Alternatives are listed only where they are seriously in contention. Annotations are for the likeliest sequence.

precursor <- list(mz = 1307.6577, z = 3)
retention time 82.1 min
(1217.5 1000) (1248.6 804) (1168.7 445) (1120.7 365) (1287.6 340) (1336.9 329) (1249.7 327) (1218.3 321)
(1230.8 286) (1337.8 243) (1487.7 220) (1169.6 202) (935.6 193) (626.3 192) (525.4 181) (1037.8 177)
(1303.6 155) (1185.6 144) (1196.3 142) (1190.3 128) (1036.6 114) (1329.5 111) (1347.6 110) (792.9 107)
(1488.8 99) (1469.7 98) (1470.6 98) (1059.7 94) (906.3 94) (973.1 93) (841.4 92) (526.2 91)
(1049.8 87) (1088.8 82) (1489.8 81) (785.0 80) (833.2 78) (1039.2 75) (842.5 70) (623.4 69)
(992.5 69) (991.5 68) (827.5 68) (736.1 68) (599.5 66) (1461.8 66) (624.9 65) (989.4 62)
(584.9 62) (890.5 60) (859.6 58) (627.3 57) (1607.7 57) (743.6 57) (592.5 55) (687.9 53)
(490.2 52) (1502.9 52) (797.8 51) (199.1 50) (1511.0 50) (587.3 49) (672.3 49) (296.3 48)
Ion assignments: nothing assigned
ID: unassigned
Observed mass: 3919.951 Da

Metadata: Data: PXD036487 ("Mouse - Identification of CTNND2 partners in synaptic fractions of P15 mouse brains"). In terms of species, the sample is from Mus musculus. Conditions of this sample: strain: Swiss; material: brain synaptic membrane fraction; time: postnatal day 15. Cleavage enzyme: trypsin. Fragmentation was carried out by HCD, with Orbitrap Fusion as the instrument. Low-resolution MS/MS; allow 0.5 m/z on fragment masses.